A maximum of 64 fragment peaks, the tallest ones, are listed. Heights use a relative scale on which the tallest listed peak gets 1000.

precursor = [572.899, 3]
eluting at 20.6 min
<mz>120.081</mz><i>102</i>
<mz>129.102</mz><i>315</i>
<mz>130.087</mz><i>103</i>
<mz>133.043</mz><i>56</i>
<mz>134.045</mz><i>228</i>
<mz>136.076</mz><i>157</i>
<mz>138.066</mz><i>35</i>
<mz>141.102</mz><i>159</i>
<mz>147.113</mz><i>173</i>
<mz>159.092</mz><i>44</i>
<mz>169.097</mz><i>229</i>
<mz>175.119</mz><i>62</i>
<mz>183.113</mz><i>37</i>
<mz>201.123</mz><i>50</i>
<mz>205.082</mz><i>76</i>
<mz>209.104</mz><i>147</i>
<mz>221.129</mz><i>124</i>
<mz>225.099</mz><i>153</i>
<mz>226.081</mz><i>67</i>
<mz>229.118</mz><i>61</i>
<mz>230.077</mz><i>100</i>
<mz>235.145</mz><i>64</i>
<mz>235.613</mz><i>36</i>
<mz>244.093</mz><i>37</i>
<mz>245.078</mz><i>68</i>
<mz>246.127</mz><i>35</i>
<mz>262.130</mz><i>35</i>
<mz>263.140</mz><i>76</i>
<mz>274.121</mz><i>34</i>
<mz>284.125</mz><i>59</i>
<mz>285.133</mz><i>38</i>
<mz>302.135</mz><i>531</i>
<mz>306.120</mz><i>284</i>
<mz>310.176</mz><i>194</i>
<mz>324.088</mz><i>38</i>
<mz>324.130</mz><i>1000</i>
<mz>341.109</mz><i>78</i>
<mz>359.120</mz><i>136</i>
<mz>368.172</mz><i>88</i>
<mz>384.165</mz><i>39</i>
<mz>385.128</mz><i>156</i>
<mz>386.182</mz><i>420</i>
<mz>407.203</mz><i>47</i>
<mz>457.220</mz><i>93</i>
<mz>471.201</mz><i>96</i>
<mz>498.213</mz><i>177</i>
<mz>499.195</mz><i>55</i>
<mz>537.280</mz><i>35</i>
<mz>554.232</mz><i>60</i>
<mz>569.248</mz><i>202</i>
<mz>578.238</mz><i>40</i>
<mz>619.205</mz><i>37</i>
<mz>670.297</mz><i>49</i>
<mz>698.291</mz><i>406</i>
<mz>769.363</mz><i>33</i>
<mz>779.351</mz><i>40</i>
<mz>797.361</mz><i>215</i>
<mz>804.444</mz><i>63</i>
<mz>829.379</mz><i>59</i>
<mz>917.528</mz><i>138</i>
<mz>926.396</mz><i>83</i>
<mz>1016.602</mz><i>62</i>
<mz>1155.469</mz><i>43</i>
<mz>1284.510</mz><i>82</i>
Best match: SHC(cam)IAEVENDEMPAD, 99%
Mods: carbamidomethylation on C3; Chemical formula: C68H105N19O29S2; Calculated monoisotopic mass: 1715.6767 Da; Share of listed intensity explained: 36%; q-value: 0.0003; Protein: Albumin (ALB, P02768); Precursor neutral mass: 1715.675 Da; Cleavage: one end was not made by the enzyme; Order not shown by the fragments: S1-H2, N9-D10
Peak labels:
- 134.05: y1
- 205.08: y2
- 302.14: y3
- 225.10: b2
- 385.13: b3
- 498.21: b4
- 569.25: b5
- 285.13: b5^2
- 698.29: b6
- 797.36: b7
- 926.40: b8
- 1155.47: b10
- 578.24: b10^2
- 1284.51: b11
- 284.13: y3-H2O
- 779.35: b7-H2O
- 670.30: a6
- 769.36: a7
- 341.11: internal-END-H2O
- 359.12: internal-END
- 133.04: imm. C(cam)

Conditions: The biological material was derived from Homo sapiens. Digestion was done with trypsin. Peptides were fragmented with HCD and the spectra were recorded on Q Exactive HF.